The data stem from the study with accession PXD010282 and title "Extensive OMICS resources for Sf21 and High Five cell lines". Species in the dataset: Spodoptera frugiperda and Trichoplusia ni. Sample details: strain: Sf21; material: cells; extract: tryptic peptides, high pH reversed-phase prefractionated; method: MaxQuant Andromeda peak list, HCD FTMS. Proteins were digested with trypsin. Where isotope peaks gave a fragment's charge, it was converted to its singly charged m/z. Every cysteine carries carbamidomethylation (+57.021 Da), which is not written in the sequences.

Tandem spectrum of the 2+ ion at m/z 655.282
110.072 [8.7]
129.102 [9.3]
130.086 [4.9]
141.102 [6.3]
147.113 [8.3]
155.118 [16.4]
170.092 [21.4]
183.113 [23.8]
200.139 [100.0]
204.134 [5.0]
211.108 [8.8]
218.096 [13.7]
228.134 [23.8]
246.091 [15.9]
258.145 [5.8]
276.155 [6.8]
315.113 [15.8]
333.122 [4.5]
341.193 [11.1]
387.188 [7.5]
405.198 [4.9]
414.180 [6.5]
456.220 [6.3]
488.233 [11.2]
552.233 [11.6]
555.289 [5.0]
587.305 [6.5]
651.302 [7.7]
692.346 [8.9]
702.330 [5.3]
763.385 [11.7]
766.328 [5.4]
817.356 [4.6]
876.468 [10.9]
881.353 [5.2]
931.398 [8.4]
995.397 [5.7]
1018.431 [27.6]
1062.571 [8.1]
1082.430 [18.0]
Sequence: NLSNDDVM(+15.99)EEK, 0.99
Modifications: oxidation on M8
Theoretical neutral mass: 1308.5504 Da
Backbone bonds with an ion: 9 of 10
Neutral mass: 1308.549 Da
Residues whose order the peaks leave open: N1-L2
Peak labels: y1-H2O = 129.102; y1-NH3 = 130.086; y1 = 147.113; a2 = 200.139; b2-NH3 = 211.108; b2 = 228.134; y2-H2O = 258.145; y2 = 276.155; y3-H2O = 387.188; y3 = 405.198; y4-CH4SO = 488.233; y4 = 552.233; y5-CH4SO = 587.305; y5 = 651.302; y6-CH4SO = 702.330; y6 = 766.328; y7-CH4SO = 817.356; y7 = 881.353; y8-CH4SO = 931.398; y8 = 995.397; y9-CH4SO = 1018.431; y9 = 1082.430